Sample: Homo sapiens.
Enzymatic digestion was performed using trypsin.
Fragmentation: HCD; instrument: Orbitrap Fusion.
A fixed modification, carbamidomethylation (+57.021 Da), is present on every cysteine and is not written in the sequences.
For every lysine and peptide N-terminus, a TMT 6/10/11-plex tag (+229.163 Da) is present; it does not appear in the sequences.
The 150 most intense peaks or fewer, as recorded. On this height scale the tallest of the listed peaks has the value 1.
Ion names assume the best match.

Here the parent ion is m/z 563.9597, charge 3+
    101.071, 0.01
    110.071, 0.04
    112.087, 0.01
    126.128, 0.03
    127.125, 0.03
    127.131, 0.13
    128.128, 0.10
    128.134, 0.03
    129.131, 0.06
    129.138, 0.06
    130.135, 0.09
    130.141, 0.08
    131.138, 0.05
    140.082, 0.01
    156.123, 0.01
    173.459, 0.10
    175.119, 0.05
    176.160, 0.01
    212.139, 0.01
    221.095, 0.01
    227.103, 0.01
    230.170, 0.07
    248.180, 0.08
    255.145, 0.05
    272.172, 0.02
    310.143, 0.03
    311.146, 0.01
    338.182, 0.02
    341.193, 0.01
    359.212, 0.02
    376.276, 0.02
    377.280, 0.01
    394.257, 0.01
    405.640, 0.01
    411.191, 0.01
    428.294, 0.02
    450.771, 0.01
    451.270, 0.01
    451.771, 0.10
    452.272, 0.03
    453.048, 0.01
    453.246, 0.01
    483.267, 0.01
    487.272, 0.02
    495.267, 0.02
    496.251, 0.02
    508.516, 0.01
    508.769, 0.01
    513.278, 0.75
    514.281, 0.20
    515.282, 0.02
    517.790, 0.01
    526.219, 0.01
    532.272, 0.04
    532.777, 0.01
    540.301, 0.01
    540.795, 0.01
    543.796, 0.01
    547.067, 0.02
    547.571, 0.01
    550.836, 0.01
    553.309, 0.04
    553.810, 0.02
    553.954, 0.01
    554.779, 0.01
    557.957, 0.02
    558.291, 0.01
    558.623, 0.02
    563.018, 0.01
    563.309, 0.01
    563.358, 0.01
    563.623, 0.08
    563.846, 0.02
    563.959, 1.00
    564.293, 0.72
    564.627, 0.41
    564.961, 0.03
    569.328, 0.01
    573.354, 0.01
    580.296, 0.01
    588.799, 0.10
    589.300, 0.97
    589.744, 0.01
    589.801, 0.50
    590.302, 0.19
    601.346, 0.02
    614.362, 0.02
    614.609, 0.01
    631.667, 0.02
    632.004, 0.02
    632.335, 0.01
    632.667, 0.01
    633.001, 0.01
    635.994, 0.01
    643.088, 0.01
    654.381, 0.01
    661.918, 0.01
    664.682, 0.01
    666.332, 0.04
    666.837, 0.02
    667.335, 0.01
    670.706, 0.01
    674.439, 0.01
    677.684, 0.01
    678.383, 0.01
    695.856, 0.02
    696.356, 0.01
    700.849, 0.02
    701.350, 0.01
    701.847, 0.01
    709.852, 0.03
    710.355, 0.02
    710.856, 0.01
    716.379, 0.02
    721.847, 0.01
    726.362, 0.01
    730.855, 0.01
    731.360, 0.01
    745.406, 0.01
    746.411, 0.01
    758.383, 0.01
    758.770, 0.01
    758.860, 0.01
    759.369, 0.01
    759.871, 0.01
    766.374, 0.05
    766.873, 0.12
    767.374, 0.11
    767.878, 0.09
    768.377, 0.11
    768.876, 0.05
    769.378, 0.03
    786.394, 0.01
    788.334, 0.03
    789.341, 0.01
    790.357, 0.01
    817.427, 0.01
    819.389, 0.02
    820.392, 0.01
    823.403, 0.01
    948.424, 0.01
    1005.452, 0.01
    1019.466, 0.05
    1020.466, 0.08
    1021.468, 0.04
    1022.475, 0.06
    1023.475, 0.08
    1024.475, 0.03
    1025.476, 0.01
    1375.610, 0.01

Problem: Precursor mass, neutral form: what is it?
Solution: 1688.857 Da; that is (m/z − 1.00728) times 3.

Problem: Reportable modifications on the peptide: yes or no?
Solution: Modifications to report: none.

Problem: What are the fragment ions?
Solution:
ion	m/z
imm R-NH3	112.087
tag reporter	126.128
tag reporter	127.125
tag reporter	127.131
tag reporter	128.128
tag reporter	128.134
tag reporter	129.131
tag reporter	129.138
tag reporter	130.135
tag reporter	130.141
tag reporter	131.138
y1	175.119
tag ion	230.170
y2-NH3	255.145
y2	272.172
y3-H2O	341.193
b1	359.212
b3++	394.257
b4++	451.771
b4++ iso1	452.272
y5-H2O	495.267
y5-NH3	496.251
y5	513.278
y5 iso1	514.281
y5 iso2	515.282
p-H2O+++	557.957
p-H2O+++ iso1	558.291
p-H2O+++ iso2	558.623
p+++	563.959
p+++ iso1	564.293
p+++ iso2	564.627
p+++ iso3	564.961
b6-H2O++	580.296
b6++	589.300
b6++ iso1	589.801
b6++ iso2	590.302
b8++	666.332
b8++ iso1	666.837
b8++ iso2	667.335
b9-H2O++	700.849
b9-H2O++ iso1	701.350
b9-H2O++ iso2	701.847
b9++	709.852
b9++ iso1	710.355
b9++ iso2	710.856
b10++	758.383
y7	788.334
y7 iso1	789.341

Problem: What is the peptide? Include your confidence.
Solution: EAKDCDPGSPR (prob. 0.99)

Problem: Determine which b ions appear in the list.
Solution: b1, b3, b4, b6, b8, b9 and b10.

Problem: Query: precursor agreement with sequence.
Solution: Taking 563.9592 as the calculated m/z, the error equals +0.9 ppm.

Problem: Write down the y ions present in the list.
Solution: y1, y2, y5 and y7.